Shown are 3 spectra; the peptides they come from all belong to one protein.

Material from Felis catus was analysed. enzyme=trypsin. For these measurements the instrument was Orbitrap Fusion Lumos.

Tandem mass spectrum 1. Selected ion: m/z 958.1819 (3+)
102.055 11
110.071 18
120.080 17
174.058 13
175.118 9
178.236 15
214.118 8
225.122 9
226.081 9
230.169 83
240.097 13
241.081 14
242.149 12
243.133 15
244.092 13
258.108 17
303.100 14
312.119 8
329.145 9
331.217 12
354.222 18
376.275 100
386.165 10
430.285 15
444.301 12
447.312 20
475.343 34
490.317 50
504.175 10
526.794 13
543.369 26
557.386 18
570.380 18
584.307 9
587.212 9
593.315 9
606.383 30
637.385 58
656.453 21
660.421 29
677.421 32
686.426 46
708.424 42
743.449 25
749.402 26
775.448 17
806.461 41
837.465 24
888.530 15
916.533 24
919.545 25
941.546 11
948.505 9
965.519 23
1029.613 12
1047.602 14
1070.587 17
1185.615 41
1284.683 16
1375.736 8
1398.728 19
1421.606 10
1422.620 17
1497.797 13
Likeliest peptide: (tmt)-ITLEGPTEDVNVAQEQIEAMVK(tmt), almost certain, 99%
Peak assignments: 376.275: y1; 230.169: cleaved tag; 686.426: b4; 1185.615: b9; 806.461: y5; 475.343: y2; 677.421: y4; 606.383: y3; 919.545: y6; 743.449: b5; 1398.728: b11; 557.386: b3; 1070.587: b8; 1284.683: b10; 1047.602: y7; 1497.797: b12; 444.301: b2; 102.055: imm E; 941.546: b7; 386.165: int QEQ; 329.145: int DVN; 1375.736: y10

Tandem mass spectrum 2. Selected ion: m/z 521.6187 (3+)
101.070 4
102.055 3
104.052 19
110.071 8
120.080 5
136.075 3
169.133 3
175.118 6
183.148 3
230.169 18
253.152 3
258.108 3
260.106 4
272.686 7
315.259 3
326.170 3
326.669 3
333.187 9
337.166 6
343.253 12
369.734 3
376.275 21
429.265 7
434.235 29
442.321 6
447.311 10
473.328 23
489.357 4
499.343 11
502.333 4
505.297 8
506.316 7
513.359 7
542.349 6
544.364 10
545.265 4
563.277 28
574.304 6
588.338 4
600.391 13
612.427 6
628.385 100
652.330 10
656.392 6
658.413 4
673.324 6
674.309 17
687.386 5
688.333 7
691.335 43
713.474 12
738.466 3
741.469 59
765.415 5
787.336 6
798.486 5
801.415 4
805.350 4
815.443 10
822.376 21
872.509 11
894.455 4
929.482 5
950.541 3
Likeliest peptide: (tmt)-LVGEIMQETGTR, almost certain, 99%
Peak assignments: 628.385: b4; 741.469: b5; 691.335: y6; 434.235: y4; 563.277: y5; 822.376: y7; 104.052: imm M; 230.169: cleaved tag; 674.309: y6-NH3; 600.391: a4; 713.474: a5; 343.253: b1; 499.343: b3; 872.509: b6; 333.187: y3; 175.118: y1; 442.321: b2; 337.166: y6-H2O++; 673.324: y6-H2O; 260.106: int MQ; 805.350: y7-NH3; 545.265: y5-H2O; 101.070: imm Q; 102.055: imm E; 315.259: a1; 258.108: int QE

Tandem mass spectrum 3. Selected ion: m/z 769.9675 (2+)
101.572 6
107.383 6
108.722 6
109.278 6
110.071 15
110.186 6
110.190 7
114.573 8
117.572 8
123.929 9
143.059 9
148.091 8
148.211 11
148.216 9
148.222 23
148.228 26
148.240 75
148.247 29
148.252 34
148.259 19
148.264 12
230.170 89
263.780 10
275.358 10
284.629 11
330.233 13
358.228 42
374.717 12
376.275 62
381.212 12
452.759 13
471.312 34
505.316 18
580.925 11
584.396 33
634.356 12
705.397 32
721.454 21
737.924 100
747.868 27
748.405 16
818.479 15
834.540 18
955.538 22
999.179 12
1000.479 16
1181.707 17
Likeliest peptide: (tmt)-QLLHLAEEK(tmt), almost certain, 99%
Peak assignments: 230.170: cleaved tag; 376.275: y1; 358.228: b1; 471.312: b2; 584.396: b3; 705.397: y4; 955.538: y6; 721.454: b4; 834.540: b5; 505.316: y2; 1181.707: y8; 110.071: imm H; 818.479: y5; 330.233: a1; 634.356: y3

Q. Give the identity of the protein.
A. Vigilin (HDLBP, A0ABI7XHM9).

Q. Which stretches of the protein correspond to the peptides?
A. LVGEIMQETGTR (244-255), ITLEGPTEDVNVAQEQIEAMVK (408-429), QLLHLAEEK (715-723).

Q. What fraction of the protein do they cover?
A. Out of 1268 residues, 43; that is 3%.